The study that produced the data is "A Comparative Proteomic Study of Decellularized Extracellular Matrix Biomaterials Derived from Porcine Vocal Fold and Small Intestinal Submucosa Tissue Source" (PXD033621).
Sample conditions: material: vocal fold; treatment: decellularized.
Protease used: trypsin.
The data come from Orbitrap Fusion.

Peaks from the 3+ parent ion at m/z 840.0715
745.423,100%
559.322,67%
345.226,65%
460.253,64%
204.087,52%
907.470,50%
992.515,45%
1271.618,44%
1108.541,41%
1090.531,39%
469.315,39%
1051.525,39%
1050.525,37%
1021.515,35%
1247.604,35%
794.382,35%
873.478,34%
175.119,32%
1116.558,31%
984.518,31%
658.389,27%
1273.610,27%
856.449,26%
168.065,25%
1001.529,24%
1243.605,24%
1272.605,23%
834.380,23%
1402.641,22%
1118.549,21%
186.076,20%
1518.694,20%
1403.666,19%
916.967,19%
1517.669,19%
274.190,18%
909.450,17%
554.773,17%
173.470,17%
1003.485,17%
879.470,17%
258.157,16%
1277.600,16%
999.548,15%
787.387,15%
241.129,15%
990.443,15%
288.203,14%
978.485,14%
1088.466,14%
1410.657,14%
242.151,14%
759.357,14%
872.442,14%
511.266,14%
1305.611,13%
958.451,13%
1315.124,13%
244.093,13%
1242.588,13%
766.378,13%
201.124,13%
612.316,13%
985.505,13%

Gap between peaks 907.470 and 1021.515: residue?
The observed gap, 114.045, agrees with the residue mass of asparagine (N), 114.043.

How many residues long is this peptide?
Residue count: 21.

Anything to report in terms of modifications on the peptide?
Yes. On the peptide: deamidation on N18.

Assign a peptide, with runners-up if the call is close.
TRPEFYLNSYMDQQSVVN(+0.98)AVR (prob. 99%)

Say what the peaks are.
175.119 y(1) | 241.129 b(2)-NH3 | 244.093 internal-DQ | 258.157 b(2) | 274.190 y(2) | 345.226 y(3) | 460.253 y(4) | 511.266 b(8) 2+ | 554.773 b(9) 2+ | 559.322 y(5) | 658.389 y(6) | 745.423 y(7) | 794.382 b(6) | 856.449 y(8)-NH3 | 873.478 y(8) | 879.470 a(7) | 907.470 b(7) | 984.518 y(9)-NH3 | 1001.529 y(9) | 1003.485 b(8)-H2O | 1021.515 b(8) | 1090.531 b(9)-H2O | 1108.541 b(9) | 1116.558 y(10) | 1243.605 a(10) | 1247.604 y(11) | 1271.618 b(10) | 1402.641 b(11) | 1410.657 y(12) | 1517.669 b(12)

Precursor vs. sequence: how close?
The calculated value is m/z 840.0726, and the resulting error is -1.3 ppm.

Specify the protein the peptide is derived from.
Collagen alpha-3(VI) chain (COL6A3, A0A8D0XST9), residues 1075 to 1095; number of other genes with the same peptide: 97.

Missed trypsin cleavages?
No missed cleavages.

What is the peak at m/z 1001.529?
You are looking at y(9) at m/z 1001.529, which corresponds to the last 9 residues (QQSVVNAVR), charge 1+.